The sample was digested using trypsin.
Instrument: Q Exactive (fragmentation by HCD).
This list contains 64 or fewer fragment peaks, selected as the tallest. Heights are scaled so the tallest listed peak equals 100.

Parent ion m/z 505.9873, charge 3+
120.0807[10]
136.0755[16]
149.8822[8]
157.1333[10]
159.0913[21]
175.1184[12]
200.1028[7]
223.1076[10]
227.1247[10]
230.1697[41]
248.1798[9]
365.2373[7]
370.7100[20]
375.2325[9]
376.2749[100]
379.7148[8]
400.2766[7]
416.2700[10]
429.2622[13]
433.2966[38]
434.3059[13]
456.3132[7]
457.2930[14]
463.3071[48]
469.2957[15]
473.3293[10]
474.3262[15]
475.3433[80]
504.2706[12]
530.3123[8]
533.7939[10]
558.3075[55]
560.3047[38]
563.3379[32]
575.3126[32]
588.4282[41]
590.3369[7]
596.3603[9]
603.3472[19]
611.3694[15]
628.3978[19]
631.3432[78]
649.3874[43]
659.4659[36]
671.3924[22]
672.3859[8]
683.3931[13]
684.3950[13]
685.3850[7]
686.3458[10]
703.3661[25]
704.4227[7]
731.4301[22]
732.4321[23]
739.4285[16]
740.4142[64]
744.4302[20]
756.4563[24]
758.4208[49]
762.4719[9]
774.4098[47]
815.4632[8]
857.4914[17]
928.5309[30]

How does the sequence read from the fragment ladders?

The neutral mass of the precursor (m/z 505.9873, 3+) is 1514.940 Da.

y ions: C-terminus first, starting mass water plus a proton (19.018):
y1 376.2749: +357.2571 = K(+229.16)
y2 475.3433: +99.0684 = V
y3 588.4282: +113.0849 = L/I
y4 659.4659: +71.0377 = A
Step from the last y ion to MH+: 856.48 = residues left unassigned

The b-ion series, read from the N-terminus, with a start of 1.007 (one proton):
b2 429.2622: +428.2549 = a gap that could be A + Q, after taking off the terminal +229.16
b3 558.3075: +129.0453 = E
b4 671.3924: +113.0849 = L/I
b5 758.4208: +87.0284 = S
b6 857.4914: +99.0706 = V
b7 928.5309: +71.0395 = A
MH+ minus water minus the last b ion: 569.41 = residues left unassigned

What the steps support is [428.2549]ELSVALVK(tmt); they leave the rest open. Any L could be I.

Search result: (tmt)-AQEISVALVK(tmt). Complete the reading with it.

428.2549 = (tmt)-AQ (calculated 428.259)
Its calculated mass is 1514.944 Da, and the precursor gives 1514.940.

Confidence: 0.95
Peaks accounted for:
376.27,y1 +K(tmt)
475.34,y2 +V
588.43,y3 +L
659.47,y4 +A
429.26,b2 +(tmt)-AQ
558.31,b3 +E
671.39,b4 +I
758.42,b5 +S
857.49,b6 +V
928.53,b7 +A
740.41,b5-H2O
530.31,a3
230.17,intact tag
Likely interfering peptide: (tmt)-SVFPAVSYGK(tmt) (3+), giving b2 416.27, y2 433.30, b3 563.34, y3 596.36, y4 683.39, b5 731.43